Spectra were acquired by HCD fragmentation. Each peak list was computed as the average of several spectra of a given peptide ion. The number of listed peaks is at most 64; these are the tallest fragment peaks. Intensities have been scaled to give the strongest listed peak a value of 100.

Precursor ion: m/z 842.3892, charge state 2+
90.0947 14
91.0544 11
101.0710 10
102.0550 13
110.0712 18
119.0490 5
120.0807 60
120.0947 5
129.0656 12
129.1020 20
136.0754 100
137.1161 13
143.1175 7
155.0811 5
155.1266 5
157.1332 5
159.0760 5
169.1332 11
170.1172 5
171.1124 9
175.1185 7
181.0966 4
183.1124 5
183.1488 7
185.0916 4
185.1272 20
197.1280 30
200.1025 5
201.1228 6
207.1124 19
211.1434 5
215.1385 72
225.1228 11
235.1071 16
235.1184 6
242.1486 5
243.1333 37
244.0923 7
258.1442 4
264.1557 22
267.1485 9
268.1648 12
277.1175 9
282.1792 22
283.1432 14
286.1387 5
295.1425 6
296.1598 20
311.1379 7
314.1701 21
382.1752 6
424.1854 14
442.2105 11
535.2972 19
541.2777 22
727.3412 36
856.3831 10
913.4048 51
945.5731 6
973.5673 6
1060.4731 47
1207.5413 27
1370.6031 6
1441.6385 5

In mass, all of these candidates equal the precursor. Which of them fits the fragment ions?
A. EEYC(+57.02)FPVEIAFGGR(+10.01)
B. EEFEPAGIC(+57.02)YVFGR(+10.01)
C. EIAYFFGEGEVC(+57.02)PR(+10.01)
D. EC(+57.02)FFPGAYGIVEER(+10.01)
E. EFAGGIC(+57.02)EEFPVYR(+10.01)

EIAYFFGEGEVC(+57.02)PR(+10.01), labeled C.

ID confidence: near certain
Marked peaks: 185.1272 -> y1, 282.1792 -> y2, 442.2105 -> y3, 541.2777 -> y4, 727.3412 -> y6, 856.3831 -> y7, 913.4048 -> y8, 1060.4731 -> y9, 1207.5413 -> y10, 1370.6031 -> y11, 1441.6385 -> y12, 243.1333 -> b2, 314.1701 -> b3, 225.1228 -> b2-H2O, 296.1598 -> b3-H2O, 102.0550 -> a1, 215.1385 -> a2, 207.1124 -> int AY-CO, 235.1071 -> int AY, 244.0923 -> int GEG, 267.1485 -> int FF-CO, 283.1432 -> int YF-CO, 286.1387 -> int GEV, 295.1425 -> int FF, 311.1379 -> int YF, 382.1752 -> int AYF, 120.0807 -> Imm-F, 136.0754 -> Imm-Y